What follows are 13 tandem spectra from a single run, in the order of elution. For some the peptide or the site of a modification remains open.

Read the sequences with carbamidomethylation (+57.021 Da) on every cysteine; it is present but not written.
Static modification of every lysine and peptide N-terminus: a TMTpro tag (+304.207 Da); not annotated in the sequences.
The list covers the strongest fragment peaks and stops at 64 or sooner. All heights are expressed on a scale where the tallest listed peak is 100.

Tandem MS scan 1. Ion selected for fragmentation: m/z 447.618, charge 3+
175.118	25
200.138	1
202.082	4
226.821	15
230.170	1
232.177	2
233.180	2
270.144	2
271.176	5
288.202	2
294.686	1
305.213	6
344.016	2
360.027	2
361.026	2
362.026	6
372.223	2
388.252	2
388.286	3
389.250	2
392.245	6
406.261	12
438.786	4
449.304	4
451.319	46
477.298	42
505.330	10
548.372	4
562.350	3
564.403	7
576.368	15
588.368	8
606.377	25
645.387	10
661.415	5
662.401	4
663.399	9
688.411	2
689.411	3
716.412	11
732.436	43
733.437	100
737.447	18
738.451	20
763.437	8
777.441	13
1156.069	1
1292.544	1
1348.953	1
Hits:
#1 TAVSNIK - very high, 99%
Backbone bonds with an ion: 6 of 6 | Source protein: Methyl-accepting chemotaxis protein (trg, Q6MJZ4) | Location: 251-257
What each peak is: y1 (451.32) | b2 (477.30) | b3 (576.37) | b5 (777.44) | b1 (406.26) | b4-H2O (645.39) | b4 (663.40) | y2 (564.40) | cleaved tag (305.21) | y3-NH3 (661.42) | a2 (449.30) | a3 (548.37)

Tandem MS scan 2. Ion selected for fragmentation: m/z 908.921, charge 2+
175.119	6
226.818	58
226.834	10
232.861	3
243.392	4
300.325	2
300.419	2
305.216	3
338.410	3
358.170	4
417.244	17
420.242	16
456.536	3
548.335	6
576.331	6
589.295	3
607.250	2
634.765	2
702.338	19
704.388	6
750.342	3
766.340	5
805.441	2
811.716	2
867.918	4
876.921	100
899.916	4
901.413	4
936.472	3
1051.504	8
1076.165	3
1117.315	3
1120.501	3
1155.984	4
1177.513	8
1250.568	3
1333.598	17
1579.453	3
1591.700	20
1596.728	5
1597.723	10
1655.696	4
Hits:
#1 DGVGATMDSM(ox)DLER - very high, 99%
Backbone bonds with an ion: 8 of 13 | Source protein: Elongation factor G 2 (fusA2, Q6MP77) | Location: 47-60
What each peak is: parent-CH4SO^2+ (876.92) | y6-CH4SO (702.34) | y13-CH4SO (1333.60) | y3 (417.24) | b1 (420.24) | y11-CH4SO (1177.51) | b8 (1051.50) | a3 (548.34) | y1 (175.12) | b5 (704.39) | b3 (576.33) | y6 (766.34) | parent-H2O^2+ (899.92) | b7 (936.47) | y10-CH4SO (1120.50) | cleaved tag (305.22) | b6 (805.44)

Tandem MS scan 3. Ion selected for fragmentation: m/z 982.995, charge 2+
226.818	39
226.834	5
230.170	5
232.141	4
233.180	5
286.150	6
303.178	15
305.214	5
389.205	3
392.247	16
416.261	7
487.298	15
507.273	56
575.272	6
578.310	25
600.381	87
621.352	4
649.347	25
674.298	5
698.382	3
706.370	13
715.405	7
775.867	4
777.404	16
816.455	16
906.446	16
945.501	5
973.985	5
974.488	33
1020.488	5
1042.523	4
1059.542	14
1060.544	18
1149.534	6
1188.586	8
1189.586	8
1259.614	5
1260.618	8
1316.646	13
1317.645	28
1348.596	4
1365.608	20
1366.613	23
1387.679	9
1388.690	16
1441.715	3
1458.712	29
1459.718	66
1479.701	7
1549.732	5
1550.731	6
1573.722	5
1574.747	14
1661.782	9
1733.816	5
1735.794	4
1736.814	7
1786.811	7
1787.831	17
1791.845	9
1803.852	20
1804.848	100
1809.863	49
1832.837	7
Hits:
#1 SDAAGAENETDIAIAGR - very high, 99%
Backbone bonds with an ion: 15 of 16 | Source protein: Outer membrane protein beta-barrel domain-containing protein (Bd2422, Q6MKH1) | Location: 79-95
What each peak is: y6 (600.38) | b2 (507.27) | parent-NH3^2+ (974.49) | y15 (1458.71) | b3 (578.31) | b4 (649.35) | b11 M+1 (1366.61) | b11 (1365.61) | y10 M+1 (1060.54) | y8 (816.46) | b1 (392.25) | b6 (777.40) | b7 (906.45) | y3 (303.18) | y5 (487.30) | y10 (1059.54) | y13 (1316.65) | b5 (706.37) | y14 (1387.68) | y11 M+1 (1189.59) | y12 M+1 (1260.62) | y11 (1188.59) | y4 (416.26) | y7 (715.41) | b13 M+1 (1550.73) | y3-NH3 (286.15) | b9 (1149.53) | y12 (1259.61) | y9 (945.50) | b8 (1020.49) | b13 (1549.73) | parent-H2O^2+ (973.99) | cleaved tag (305.21) | a4 (621.35) | b11-NH3 (1348.60) | y2 (232.14) | y10-NH3 (1042.52) | y7-NH3 (698.38)

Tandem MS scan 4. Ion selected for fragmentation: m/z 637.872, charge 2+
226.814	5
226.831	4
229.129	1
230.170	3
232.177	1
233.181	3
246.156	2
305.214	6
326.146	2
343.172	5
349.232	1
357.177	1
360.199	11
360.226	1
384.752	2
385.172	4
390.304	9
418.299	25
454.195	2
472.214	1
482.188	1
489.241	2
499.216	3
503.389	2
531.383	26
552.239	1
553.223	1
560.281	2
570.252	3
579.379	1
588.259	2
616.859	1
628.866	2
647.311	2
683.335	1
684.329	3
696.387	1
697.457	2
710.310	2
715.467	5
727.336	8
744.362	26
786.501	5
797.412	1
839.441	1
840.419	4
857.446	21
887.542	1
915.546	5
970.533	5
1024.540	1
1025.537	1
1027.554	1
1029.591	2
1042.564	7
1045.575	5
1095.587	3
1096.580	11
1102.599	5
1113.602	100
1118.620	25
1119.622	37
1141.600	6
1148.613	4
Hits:
#1 ILPSAENAR - very high, 99%
Backbone bonds with an ion: 7 of 8 | Source protein: ABC transporter permease (sufB, Q6MRA6) | Location: 382-390
What each peak is: y7 (744.36) | b2 (531.38) | b1 (418.30) | y8 (857.45) | y3 (360.20) | a1 (390.30) | y7-NH3 (727.34) | cleaved tag (305.21) | y3-NH3 (343.17) | b4 (715.47) | b6 (915.55) | b5 (786.50) | internal PSAE (385.17) | y8-NH3 (840.42) | internal PSAENA (570.25) | internal PSAEN (499.22) | parent-H2O^2+ (628.87) | y2 (246.16) | y6 (647.31) | b7 (1029.59) | a2 (503.39) | y5 (560.28) | b4-H2O (697.46) | y4 (489.24) | y4-NH3 (472.21) | y2-NH3 (229.13) | y8-H2O (839.44)

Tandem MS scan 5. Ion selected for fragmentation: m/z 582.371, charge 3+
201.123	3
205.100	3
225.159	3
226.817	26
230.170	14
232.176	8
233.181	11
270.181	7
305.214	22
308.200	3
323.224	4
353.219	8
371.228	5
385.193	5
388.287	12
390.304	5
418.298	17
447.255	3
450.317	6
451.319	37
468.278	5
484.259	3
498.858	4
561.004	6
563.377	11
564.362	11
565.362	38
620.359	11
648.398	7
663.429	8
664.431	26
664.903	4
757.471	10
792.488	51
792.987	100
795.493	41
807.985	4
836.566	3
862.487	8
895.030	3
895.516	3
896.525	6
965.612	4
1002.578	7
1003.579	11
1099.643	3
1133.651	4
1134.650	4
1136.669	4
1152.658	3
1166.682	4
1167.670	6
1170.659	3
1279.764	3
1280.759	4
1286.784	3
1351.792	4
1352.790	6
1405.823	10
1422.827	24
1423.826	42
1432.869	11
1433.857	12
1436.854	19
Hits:
#1 LSDEIKK - moderate, 75%
#2 LSDELKK - very low, 15%
The I/L forms fit the peaks equally well.
What each peak is for the leading candidate: y1 (451.32) | cleaved tag (305.21) | b1 (418.30) | y4^2+ (563.38) | b3 (620.36) | b5 (862.49) | a1 (390.30) | y3^2+ (498.86)

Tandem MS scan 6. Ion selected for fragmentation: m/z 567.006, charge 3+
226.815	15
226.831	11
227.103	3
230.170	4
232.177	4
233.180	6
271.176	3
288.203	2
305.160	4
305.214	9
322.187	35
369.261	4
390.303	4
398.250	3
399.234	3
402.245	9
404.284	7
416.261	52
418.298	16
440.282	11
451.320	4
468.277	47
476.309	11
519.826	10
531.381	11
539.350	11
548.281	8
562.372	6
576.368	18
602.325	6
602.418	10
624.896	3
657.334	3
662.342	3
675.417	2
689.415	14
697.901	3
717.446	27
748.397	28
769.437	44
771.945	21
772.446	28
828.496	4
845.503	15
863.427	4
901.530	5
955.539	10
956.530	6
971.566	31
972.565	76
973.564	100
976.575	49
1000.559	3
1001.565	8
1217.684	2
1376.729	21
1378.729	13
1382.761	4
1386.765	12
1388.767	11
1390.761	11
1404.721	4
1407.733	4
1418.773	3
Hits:
#1 KVDSLPEFR - very high, 99%
Backbone bonds with an ion: 7 of 8 | Source protein: Sensory/regulatory protein RpfC (Bd0596, Q6MQ84) | Location: 81-89
What each peak is: y2 (322.19) | y6 (748.40) | b5^2+ (576.37) | b7^2+ (689.42) | b3^2+ (476.31) | b4^2+ (519.83) | cleaved tag (305.21) | y4 (548.28) | y2-NH3 (305.16) | y7 (863.43) | b1^2+ (369.26) | b6^2+ (624.90)

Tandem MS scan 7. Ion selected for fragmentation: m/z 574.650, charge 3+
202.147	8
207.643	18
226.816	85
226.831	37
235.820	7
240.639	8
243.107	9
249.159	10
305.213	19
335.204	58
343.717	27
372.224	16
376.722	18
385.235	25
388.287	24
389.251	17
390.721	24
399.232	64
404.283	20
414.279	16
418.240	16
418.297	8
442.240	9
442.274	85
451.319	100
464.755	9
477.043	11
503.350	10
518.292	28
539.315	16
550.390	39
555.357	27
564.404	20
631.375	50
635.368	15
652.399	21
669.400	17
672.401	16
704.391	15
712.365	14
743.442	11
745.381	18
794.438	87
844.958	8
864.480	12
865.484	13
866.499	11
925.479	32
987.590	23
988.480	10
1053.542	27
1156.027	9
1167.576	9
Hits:
#1 HLNQMYIETLR - very high, 99%
Backbone bonds with an ion: 8 of 10 | Source protein: Glycerophosphoryl diester phosphodiesterase membrane domain-containing protein (Bd1781, Q6MM63) | Location: 93-103
What each peak is: y6 (794.44) | b1 (442.27) | b4^2+ (399.23) | b3^2+ (335.20) | y5 (631.38) | y7 (925.48) | y4 (518.29) | b2 (555.36) | y8 (1053.54) | b4-NH3^2+ (390.72) | cleaved tag (305.21) | y3 (389.25) | b3 (669.40) | a1 (414.28) | y3-NH3 (372.22) | internal NQ (243.11) | y9 (1167.58) | b5^2+ (464.76)

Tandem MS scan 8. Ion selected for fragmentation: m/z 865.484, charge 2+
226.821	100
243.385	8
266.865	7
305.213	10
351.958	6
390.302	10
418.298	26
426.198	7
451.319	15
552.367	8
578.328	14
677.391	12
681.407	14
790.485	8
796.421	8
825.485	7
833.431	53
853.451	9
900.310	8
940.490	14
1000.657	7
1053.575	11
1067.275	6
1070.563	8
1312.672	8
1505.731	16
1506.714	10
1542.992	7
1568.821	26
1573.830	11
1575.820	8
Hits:
#1 LCVLSGDETK - very high, 99%
Backbone bonds with an ion: 8 of 9 | Source protein: Nitrogen fixation specific regulatory protein NifA (nifA, Q6MRD2) | Location: 445-454
What each peak is: b1 (418.30) | y1 (451.32) | y3 (681.41) | y6 (940.49) | b2 (578.33) | b3 (677.39) | y7 (1053.58) | cleaved tag (305.21) | a1 (390.30) | y5 (853.45) | b4 (790.49) | y9 (1312.67) | y2 (552.37)

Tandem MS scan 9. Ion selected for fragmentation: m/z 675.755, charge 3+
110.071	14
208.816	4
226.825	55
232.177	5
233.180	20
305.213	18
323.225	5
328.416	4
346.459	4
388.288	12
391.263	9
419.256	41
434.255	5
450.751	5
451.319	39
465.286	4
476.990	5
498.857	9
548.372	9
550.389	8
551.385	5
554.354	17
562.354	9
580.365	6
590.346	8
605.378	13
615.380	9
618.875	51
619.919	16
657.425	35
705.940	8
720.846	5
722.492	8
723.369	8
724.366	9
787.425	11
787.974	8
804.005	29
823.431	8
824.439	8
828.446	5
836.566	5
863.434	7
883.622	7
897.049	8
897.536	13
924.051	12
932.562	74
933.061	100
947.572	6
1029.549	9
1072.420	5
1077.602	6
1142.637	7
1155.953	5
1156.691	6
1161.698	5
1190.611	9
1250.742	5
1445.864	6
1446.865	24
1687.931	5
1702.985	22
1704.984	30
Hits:
#1 NPVGDLELKK - very high, 99%
Backbone bonds with an ion: 6 of 9 | Source protein: Putative endonuclease (Bd1934, Q6MLS2) | Location: 176-185
What each peak is: b1 (419.26) | y1 (451.32) | y9^2+ (804.01) | cleaved tag (305.21) | y5^2+ (619.92) | b5 (787.43) | b3 (615.38) | a1 (391.26) | b7 (1029.55) | y3^2+ (498.86) | y7^2+ (705.94) | b9^2+ (787.97) | b8 (1142.64) | y2 (883.62)

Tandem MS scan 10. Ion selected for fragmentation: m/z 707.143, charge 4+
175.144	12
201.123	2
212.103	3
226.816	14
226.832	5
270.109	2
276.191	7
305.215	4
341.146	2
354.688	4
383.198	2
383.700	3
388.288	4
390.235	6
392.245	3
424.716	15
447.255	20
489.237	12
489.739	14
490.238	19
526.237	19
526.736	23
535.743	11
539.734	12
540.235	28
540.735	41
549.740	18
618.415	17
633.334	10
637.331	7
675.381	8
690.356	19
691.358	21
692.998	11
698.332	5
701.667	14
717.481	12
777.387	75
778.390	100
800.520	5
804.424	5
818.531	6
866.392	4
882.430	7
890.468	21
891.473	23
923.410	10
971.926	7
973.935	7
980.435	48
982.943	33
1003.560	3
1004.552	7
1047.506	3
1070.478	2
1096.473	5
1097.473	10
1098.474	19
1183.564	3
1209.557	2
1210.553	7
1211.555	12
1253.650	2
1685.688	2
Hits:
#1 ISLVTLDDQGKNEEAASAVTR - high, 90%
Backbone bonds with an ion: 7 of 20 | Source protein: Branched-chain amino acid ABC transporter, amino acid-binding protein (Bd3385, Q6MHZ9) | Location: 66-86
What each peak is: y14^2+ (890.47) | b3 (618.42) | b4 (717.48) | y7 (675.38) | b5 (818.53) | y8 (804.42) | b5-H2O (800.52) | cleaved tag (305.22) | y10 (1047.51)

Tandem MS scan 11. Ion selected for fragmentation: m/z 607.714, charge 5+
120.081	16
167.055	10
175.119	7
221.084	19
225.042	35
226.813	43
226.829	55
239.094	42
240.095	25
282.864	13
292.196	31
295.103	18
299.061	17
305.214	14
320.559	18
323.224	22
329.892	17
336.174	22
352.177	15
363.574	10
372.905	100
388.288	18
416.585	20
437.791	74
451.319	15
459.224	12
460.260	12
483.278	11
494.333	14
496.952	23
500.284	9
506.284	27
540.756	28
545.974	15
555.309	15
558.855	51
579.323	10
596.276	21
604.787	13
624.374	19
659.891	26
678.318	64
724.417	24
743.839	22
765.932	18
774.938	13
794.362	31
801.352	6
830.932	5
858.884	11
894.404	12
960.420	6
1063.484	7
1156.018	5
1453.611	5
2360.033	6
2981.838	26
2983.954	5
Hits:
#1 HKIEMAETMFQYVDQDRER - very high, 99%
Backbone bonds with an ion: 14 of 18 | Source protein: Putative ribosomal protein N-acetyltransferase (Bd1164, Q6MNS3) | Location: 20-38
What each peak is: b4^3+ (372.91) | b2^2+ (437.79) | y10^2+ (678.32) | b4^2+ (558.86) | y12^2+ (794.36) | b2^3+ (292.20) | y8^2+ (540.76) | b6^2+ (659.89) | b7^2+ (724.42) | y11^2+ (743.84) | y9-NH3^2+ (596.28) | b5^3+ (416.59) | b5^2+ (624.37) | b8-H2O^2+ (765.93) | b3^3+ (329.89) | immonium F (120.08) | y5^2+ (352.18) | cleaved tag (305.21) | b3^2+ (494.33) | b8^2+ (774.94) | y9^2+ (604.79) | y7^2+ (459.22) | y3 (460.26) | y14^2+ (894.40) | b7^3+ (483.28) | y13^2+ (858.88) | y8-NH3 (1063.48) | y1 (175.12) | y6-NH3 (801.35)

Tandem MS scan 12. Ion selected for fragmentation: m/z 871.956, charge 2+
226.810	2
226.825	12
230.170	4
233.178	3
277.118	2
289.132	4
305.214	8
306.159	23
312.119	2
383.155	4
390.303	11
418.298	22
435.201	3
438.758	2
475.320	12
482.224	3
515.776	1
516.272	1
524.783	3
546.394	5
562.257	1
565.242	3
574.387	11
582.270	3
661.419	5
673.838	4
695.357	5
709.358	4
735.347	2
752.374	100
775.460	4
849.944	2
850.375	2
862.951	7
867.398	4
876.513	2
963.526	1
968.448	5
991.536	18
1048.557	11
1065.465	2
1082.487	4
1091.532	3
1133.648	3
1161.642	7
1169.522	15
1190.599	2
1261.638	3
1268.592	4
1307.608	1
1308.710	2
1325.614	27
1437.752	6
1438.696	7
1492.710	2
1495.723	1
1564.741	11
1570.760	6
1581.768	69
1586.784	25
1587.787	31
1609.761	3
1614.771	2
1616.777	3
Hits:
#1 LGVSNTDGLFEMR - very high, 99%
Backbone bonds with an ion: 11 of 12 | Source protein: Membrane protein insertase YidC (yidC, Q6MGL3) | Location: 122-134
What each peak is: y6 (752.37) | y12 (1325.61) | y2 (306.16) | b1 (418.30) | b7 (991.54) | y10 (1169.52) | b2 (475.32) | a1 (390.30) | b8 (1048.56) | b3 (574.39) | cleaved tag (305.21) | parent-H2O^2+ (862.95) | b9 (1161.64) | b11 (1437.75) | b4 (661.42) | a3 (546.39) | y5 (695.36) | y8 (968.45) | y2-NH3 (289.13) | b5 (775.46) | y11 (1268.59) | y9 (1082.49) | y7 (867.40) | y4-NH3 (565.24) | y3 (435.20) | a9 (1133.65) | y4 (582.27) | b10 (1308.71) | internal FE (277.12) | y6-NH3 (735.35) | y9-NH3 (1065.47) | b6 (876.51) | y7-NH3 (850.38) | y12-H2O (1307.61)

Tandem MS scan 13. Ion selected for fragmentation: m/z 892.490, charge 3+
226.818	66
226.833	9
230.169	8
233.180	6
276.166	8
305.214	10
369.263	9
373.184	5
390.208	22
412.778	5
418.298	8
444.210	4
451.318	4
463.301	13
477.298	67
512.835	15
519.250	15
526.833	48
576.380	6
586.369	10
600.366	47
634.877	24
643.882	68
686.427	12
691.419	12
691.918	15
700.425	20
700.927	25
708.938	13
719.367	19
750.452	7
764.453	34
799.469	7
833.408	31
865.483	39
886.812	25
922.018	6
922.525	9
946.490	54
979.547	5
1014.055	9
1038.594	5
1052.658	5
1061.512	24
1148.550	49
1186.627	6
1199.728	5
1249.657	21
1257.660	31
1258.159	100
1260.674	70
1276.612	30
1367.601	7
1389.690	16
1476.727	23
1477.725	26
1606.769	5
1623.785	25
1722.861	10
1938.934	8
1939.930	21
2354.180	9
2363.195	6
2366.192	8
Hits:
#1 KSEVFSLQSDLNSLENTR - very high, 99%
Backbone bonds with an ion: 15 of 17 | Source protein: DUF2799 domain-containing protein (Bd3567, Q6MHH7) | Location: 235-252
What each peak is: b6^2+ (643.88) | b3^2+ (477.30) | y8 (946.49) | y10 (1148.55) | b4^2+ (526.83) | b5^2+ (600.37) | b10^2+ (865.48) | b8^2+ (764.45) | y7 (833.41) | y11 (1276.61) | y13 M+1 (1477.73) | parent-NH3^3+ (886.81) | b7^2+ M+1 (700.93) | y14 (1623.79) | y9 (1061.51) | b6-H2O^2+ (634.88) | y13 (1476.73) | y3 (390.21) | b7^2+ (700.43) | y6 (719.37) | y12 (1389.69) | y4 (519.25) | b7-H2O^2+ M+1 (691.92) | b7-H2O^2+ (691.42) | y15 (1722.86) | cleaved tag (305.21) | b11^2+ M+1 (922.53) | b13-NH3^2+ (1014.06) | b1^2+ (369.26) | y17 (1938.93) | y2 (276.17) | b11^2+ (922.02) | b2^2+ (412.78) | y14-NH3 (1606.77) | b4 (1052.66) | y3-NH3 (373.18) | b5 (1199.73) | internal LQSD (444.21)

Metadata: The sample was prepared from Bdellovibrio bacteriovorus HD100. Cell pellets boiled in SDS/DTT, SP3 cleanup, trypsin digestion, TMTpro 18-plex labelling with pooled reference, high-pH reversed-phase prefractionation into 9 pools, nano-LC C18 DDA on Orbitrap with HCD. Experimental condition: strain: HD100 and K-12 MG1655; material: cell pellet; genotype: wild type; medium: Ca/HEPES buffer. Proteolysis was carried out with trypsin. The mass spectrometer used for acquisition was Orbitrap Fusion Lumos.